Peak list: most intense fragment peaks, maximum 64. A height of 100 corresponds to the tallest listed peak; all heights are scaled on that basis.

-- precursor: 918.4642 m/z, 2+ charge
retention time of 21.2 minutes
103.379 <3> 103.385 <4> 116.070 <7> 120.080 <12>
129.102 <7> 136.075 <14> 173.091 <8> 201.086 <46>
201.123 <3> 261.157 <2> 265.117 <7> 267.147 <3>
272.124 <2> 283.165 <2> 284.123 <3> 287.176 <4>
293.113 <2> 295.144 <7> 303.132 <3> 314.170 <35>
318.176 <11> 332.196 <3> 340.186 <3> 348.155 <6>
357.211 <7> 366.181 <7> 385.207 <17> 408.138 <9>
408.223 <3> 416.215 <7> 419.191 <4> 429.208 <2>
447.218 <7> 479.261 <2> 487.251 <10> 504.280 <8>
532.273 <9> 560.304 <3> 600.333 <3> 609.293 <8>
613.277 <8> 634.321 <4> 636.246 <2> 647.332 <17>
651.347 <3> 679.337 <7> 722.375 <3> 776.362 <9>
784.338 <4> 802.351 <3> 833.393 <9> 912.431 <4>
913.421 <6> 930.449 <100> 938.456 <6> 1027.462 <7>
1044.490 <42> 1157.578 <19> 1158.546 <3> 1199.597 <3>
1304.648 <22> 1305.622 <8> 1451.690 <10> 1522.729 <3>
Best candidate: GE(+14.02)LAFFLNPGESLEGNK
Assignment confidence: probable, 90%
Molecular formula: C83H126N20O27; Calculated monoisotopic mass: 1834.9101 Da; Error: +2.0 ppm; Backbone bonds with an ion: 13 of 16; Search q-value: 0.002; Species: Dictyostelium discoideum; Precursor neutral mass: 1834.914 Da; Order not shown by the fragments: G1-E2, G10-E11, N16-K17
Labelled peaks:
immonium F 120.080
y1-H2O 129.102
a2 173.091
b2 201.086
internal SL 201.123
y2 261.157
internal FF-CO 267.147
internal PGE 284.123
internal FF 295.144
b3 314.170
y3 318.176
internal LAF 332.196
a4 357.211
internal AFF 366.181
b4 385.207
y4-H2O 429.208
y4 447.218
internal LAFF 479.261
a5 504.280
b5 532.273
y5 560.304
internal PGESLE 613.277
y6 647.332
a6 651.347
b6 679.337
y8 833.393
y9-H2O 912.431
y9-NH3 913.421
y9 930.449
y10-NH3 1027.462
y10 1044.490
y11 1157.578
y12 1304.648
y13 1451.690
y14 1522.729

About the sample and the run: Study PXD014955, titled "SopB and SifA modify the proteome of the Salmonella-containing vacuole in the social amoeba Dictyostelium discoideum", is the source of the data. Species listed for the study: Dictyostelium discoideum and Salmonella enterica subsp. enterica serovar Typhimurium str. 14028S. The sample: fraction: gel slice 3. Enzymatic digestion was performed using trypsin. The instrument was Q Exactive, and the fragmentation method was HCD.